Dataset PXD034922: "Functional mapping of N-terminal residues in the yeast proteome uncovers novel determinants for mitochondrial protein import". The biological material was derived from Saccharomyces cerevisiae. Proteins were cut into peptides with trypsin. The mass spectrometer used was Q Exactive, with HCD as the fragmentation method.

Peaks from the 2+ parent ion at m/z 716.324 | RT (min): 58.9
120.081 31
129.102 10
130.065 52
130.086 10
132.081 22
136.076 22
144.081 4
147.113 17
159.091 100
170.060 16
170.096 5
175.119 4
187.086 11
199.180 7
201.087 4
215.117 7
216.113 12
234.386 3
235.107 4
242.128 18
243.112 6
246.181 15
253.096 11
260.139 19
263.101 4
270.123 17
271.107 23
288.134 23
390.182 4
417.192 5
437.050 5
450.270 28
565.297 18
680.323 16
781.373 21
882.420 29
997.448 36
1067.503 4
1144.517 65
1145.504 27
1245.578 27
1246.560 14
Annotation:
147.11,y1 +K
246.18,y2 +V
450.27,y4 +GF
565.30,y5 +D
680.32,y6 +D
781.37,y7 +T
882.42,y8 +T
997.45,y9 +D
1144.52,y10 +F
288.13,b2 +WT
129.10,y1-H2O
130.09,y1-NH3
270.12,b2-H2O
417.19,b3-H2O
260.14,a2
235.11,internal-FD-CO
263.10,internal-FD
120.08,immonium F
159.09,immonium W
Best match: WTFDTTDDGFVK
How sure: near certain
Modifications: none; Chemical formula: C66H90N14O22; Theoretical neutral mass: 1430.6354 Da; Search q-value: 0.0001; Protein's organism: Saccharomyces cerevisiae; Neutral mass: 1430.633 Da